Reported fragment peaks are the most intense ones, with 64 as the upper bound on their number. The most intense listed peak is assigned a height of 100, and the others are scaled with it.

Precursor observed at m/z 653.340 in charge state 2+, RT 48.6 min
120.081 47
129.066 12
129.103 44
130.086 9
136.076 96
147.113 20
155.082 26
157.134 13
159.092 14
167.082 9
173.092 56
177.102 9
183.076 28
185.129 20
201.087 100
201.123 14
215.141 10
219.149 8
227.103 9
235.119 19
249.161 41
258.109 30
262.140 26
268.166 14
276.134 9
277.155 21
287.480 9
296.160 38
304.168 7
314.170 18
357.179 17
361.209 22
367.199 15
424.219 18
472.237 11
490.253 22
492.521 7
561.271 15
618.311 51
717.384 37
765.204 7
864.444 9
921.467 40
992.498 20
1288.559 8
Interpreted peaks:
- y1 +K, 147.113
- y2 +D, 262.140
- y3 +V, 361.209
- y4 +E, 490.253
- y6 +GA, 618.311
- y7 +V, 717.384
- y8 +F, 864.444
- y9 +G, 921.467
- y10 +A, 992.498
- b2 +EA, 201.087
- b3 +L, 314.170
- y1-H2O, 129.103
- y1-NH3, 130.086
- y4-H2O, 472.237
- b2-H2O, 183.076
- b3-H2O, 296.160
- b4-H2O, 367.199
- b5-H2O, 424.219
- a2, 173.092
- internal AG, 129.066
- internal AL-CO, 157.134
- internal AL, 185.129
- internal GAE, 258.109
- internal AGF, 276.134
- internal GFV, 304.168
- internal VGAE, 357.179
- imm F, 120.081
Best match: EALAGFVGAEVDK (99%)
PTMs: none
Formula: C58H92N14O20
Cleavages seen: 10 of 12
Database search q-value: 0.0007
Neutral mass: 1304.665 Da

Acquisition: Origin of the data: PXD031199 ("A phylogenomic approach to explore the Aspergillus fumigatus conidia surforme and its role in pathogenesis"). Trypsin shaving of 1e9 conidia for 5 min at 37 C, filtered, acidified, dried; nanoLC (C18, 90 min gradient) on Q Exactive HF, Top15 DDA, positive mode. Sample conditions: material: conidial surface peptides (trypsin shaving); medium: potato dextrose agar. The digest was prepared with trypsin. The instrument in this experiment was Q Exactive HF.